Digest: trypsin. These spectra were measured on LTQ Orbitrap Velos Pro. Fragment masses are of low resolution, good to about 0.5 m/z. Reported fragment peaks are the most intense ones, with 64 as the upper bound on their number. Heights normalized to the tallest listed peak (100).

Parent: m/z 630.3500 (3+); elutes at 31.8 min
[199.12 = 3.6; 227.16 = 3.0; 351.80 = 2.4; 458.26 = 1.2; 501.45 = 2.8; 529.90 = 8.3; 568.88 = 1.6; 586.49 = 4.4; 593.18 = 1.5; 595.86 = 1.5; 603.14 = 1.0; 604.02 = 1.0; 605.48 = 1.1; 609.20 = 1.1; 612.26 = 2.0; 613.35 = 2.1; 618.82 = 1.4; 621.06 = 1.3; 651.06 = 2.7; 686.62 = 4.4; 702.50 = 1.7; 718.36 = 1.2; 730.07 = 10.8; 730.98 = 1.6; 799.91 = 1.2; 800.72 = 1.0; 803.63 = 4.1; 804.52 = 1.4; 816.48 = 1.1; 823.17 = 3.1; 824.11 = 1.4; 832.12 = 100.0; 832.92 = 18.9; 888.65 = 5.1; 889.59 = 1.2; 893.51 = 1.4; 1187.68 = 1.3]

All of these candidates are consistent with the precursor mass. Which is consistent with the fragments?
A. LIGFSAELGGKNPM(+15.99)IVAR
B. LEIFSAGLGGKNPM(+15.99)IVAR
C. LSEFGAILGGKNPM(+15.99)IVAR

A, LIGFSAELGGKNPM(+15.99)IVAR.

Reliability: 0.99
Assigned peaks:
- 199.12: a(2)
- 227.16: b(2)
- 351.80: y(6) 2+
- 501.45: y(9) 2+
- 529.90: y(10) 2+
- 586.49: y(11) 2+
- 651.06: y(12) 2+
- 686.62: y(13) 2+
- 730.07: y(14) 2+
- 832.12: y(16) 2+
- 1187.68: b(12)